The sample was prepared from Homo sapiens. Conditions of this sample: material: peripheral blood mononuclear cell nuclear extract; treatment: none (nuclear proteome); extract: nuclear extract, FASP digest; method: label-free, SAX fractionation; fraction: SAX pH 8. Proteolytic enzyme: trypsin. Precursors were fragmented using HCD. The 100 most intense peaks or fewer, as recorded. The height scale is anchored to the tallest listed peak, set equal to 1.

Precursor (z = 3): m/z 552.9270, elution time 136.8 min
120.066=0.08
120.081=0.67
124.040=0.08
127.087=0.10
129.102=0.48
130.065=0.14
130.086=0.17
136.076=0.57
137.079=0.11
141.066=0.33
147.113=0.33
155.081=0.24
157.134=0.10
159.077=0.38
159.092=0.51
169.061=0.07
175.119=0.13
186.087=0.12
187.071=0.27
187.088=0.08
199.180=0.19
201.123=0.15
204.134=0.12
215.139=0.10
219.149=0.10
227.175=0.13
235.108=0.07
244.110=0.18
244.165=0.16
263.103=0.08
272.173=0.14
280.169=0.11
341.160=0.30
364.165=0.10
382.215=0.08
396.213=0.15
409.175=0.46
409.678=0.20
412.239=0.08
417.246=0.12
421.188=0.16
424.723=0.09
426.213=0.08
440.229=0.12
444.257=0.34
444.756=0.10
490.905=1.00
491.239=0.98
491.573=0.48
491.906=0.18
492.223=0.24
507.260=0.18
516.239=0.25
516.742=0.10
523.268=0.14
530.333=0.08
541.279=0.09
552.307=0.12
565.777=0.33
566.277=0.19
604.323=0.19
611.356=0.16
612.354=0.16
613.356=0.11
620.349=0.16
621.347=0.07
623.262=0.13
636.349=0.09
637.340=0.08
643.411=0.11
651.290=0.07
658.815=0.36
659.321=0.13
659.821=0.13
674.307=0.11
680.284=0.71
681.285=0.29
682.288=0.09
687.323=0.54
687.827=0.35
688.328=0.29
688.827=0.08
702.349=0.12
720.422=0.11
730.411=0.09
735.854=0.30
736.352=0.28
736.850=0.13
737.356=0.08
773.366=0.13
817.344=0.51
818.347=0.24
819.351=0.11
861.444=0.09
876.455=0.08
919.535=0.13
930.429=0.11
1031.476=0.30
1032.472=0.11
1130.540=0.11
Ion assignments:
- y1-H2O, 129.102
- y1-NH3, 130.086
- y1, 147.113
- a2, 159.077
- imm W, 159.092
- b2-H2O, 169.061
- b2, 187.071
- y2, 204.134
- int PGW, 341.160
- y3, 364.165
- y8^2+, 409.175
- y8^2+ isotope, 409.678
- y4, 421.188
- int PGWV, 440.229
- y14^3+, 490.905
- y14^3+ isotope, 491.239
- y14^3+ 2nd isotope, 491.573
- y14^3+ 3rd isotope, 491.906
- y5, 492.223
- y10^2+, 516.239
- y10^2+ isotope, 516.742
- int PGWVT, 541.279
- y11^2+, 565.777
- y11^2+ isotope, 566.277
- y6, 623.262
- y12^2+, 658.815
- y12^2+ isotope, 659.321
- y12^2+ 2nd isotope, 659.821
- y7, 680.284
- y7 isotope, 681.285
- y7 2nd isotope, 682.288
- y13^2+, 687.323
- y13^2+ isotope, 687.827
- y13^2+ 2nd isotope, 688.328
- y13^2+ 3rd isotope, 688.827
- y14^2+, 735.854
- y14^2+ isotope, 736.352
- y14^2+ 2nd isotope, 736.850
- y14^2+ 3rd isotope, 737.356
- y8, 817.344
- y8 isotope, 818.347
- y8 2nd isotope, 819.351
- y9, 930.429
- y10, 1031.476
- y10 isotope, 1032.472
- y11, 1130.540
Rank 1: GEPGWVTIHGMAGC[Carbamidomethyl]GK
Certainty: secure, 99%
Theoretical neutral mass: 1655.7548 Da
Mass error: +2.6 ppm
Bond coverage: 14 of 15
Organism: Homo sapiens
Measured neutral mass: 1655.759 Da